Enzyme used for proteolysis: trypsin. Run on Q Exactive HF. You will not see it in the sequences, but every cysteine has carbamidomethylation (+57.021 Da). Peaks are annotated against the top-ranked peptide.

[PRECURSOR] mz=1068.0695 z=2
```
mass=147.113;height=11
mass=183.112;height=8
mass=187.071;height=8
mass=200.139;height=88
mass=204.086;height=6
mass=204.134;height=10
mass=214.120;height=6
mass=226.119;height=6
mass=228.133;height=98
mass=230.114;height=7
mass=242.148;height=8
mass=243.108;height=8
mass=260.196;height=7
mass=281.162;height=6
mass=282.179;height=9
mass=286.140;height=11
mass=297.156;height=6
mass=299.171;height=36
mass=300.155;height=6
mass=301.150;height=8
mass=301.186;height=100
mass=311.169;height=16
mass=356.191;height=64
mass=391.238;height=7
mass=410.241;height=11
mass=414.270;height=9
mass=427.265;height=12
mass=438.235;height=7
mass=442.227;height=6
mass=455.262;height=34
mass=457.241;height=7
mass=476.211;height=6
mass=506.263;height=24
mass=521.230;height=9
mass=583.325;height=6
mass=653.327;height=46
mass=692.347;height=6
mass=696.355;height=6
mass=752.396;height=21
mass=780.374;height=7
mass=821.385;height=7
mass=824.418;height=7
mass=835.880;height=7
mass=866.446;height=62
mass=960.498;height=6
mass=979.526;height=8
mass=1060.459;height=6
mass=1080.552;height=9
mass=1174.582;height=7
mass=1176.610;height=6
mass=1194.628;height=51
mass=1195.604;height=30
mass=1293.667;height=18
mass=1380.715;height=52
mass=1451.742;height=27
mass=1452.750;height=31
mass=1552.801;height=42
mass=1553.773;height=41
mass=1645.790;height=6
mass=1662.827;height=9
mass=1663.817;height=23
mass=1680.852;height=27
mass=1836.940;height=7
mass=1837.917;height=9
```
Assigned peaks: b2 (228.133), a2 (200.139), b4 (356.191), y7 (866.446), y12 (1380.715), y10 (1194.628), y5 (653.327), y14 (1552.801), b3 (299.171), b5 (455.262), y13 isotope (1452.750), y13 (1451.742), y15 (1680.852), y4 (506.263), y15-NH3 (1663.817), y6 (752.396), y11 (1293.667), a5 (427.265), y1 (147.113), y15-H2O (1662.827), int(QTA) (301.150), y8 (979.526), int(IAG) (242.148), y2 (260.196), y3 (391.238), y17 (1836.940), b9-H2O (824.418), b5-NH3 (438.235), int(QT) (230.114), int(VN) (214.120), y10-H2O (1176.610), int(NVFD) (476.211), b6 (583.325), b3-H2O (281.162)
ID: NIAGVQTASVNTINVFDMLK - good
Chemical formula: C93H155N25O30S
Intensity explained: 69%
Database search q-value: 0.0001
Neutral mass: 2134.124 Da
Order not shown by the fragments: N1-I2, N11-T12